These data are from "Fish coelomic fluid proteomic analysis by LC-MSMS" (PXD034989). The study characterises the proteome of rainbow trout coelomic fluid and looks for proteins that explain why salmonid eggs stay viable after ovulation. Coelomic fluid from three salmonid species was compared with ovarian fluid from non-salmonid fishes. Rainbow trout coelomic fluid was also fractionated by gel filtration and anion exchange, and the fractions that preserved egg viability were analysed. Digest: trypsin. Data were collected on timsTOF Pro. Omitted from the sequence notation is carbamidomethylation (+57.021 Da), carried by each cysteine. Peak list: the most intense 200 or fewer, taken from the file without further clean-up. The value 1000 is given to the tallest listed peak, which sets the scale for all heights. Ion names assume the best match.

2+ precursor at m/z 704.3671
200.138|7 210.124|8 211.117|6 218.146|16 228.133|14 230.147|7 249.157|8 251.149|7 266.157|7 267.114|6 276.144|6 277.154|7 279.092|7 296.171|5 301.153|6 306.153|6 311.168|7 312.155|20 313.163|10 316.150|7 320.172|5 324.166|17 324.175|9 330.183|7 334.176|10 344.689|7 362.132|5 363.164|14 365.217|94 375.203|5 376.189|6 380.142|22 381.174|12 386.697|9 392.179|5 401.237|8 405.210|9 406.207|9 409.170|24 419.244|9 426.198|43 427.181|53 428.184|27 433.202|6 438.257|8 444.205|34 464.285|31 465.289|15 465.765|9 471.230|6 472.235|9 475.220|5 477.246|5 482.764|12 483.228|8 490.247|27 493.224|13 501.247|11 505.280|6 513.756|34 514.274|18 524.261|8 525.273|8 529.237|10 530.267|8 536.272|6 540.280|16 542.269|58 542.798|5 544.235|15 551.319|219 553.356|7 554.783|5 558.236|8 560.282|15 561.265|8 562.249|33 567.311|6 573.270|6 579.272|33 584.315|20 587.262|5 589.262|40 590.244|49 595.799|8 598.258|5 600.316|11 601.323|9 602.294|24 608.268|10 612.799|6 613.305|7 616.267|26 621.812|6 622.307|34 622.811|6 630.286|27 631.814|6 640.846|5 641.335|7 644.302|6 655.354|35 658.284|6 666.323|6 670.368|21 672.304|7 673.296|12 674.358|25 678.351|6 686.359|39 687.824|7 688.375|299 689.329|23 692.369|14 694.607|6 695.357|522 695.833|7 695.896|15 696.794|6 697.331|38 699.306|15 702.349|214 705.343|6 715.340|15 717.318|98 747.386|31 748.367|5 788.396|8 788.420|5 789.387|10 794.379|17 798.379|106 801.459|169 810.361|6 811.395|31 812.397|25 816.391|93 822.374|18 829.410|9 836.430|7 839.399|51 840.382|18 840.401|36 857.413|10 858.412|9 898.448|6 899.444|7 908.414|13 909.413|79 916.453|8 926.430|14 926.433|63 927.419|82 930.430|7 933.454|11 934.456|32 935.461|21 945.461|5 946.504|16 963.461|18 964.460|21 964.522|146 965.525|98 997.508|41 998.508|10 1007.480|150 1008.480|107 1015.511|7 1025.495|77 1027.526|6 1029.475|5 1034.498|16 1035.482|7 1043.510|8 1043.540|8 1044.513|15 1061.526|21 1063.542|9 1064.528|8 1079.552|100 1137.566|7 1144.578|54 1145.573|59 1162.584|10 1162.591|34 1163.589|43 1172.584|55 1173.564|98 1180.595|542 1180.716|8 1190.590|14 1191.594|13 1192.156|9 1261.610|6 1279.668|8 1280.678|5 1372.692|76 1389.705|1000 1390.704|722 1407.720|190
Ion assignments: 218.146 = y2, 365.217 = y3, 464.285 = y4, 551.319 = y5, 688.375 = y6, 344.689 = y6++, 801.459 = y7, 401.237 = y7++, 964.522 = y8, 482.764 = y8++, 1079.552 = y9, 540.280 = y9++, 1180.595 = y10, 1279.668 = y11, 228.133 = b2, 444.205 = b4, 857.413 = b7, 1043.510 = b9, 1190.590 = b10, 595.799 = b10++, 1261.610 = b11, 670.368 = y6-H2O, 946.504 = y8-H2O, 1061.526 = y9-H2O, 1162.591 = y10-H2O, 210.124 = b2-H2O, 311.168 = b3-H2O, 312.155 = b3-NH3, 426.198 = b4-H2O, 427.181 = b4-NH3, 589.262 = b5-H2O, 590.244 = b5-NH3, 702.349 = b6-H2O, 839.399 = b7-H2O, 840.382 = b7-NH3, 926.433 = b8-H2O, 927.419 = b8-NH3, 1025.495 = b9-H2O, 1173.564 = b10-NH3, 622.307 = b11-H2O++, 200.138 = a2, 1015.511 = a9, 1162.584 = a10, 695.357 = p-H2O++, 1407.720 = p, 249.157 = internal-YL-CO, 251.149 = internal-LH, 277.154 = internal-YL, 306.153 = internal-HSV-H2O, 316.150 = internal-VTD, 324.166 = internal-HSV, 334.176 = internal-SVF, 362.132 = internal-TDY-H2O, 380.142 = internal-TDY, 392.179 = internal-DYL, 405.210 = internal-SVFA, 471.230 = internal-HSVF, 493.224 = internal-TDYL, 501.247 = internal-YLHS, 529.237 = internal-DYLH, 428.184 = b4-NH3 isotope, 465.289 = y4 isotope, 622.811 = b11-H2O++ isotope, 840.401 = b7-H2O isotope, 858.412 = b7 isotope, 965.525 = y8 isotope, 1163.589 = y10-H2O isotope, 1191.594 = b10 isotope, 1280.678 = y11 isotope
Leading candidate: QVTDYLHSVFAK 99%
Mods: none
Elemental formula: C65H98N16O19
Precursor mass error: +0.2 ppm
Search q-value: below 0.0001
Measured neutral mass: 1406.720 Da
Order taken from the database: none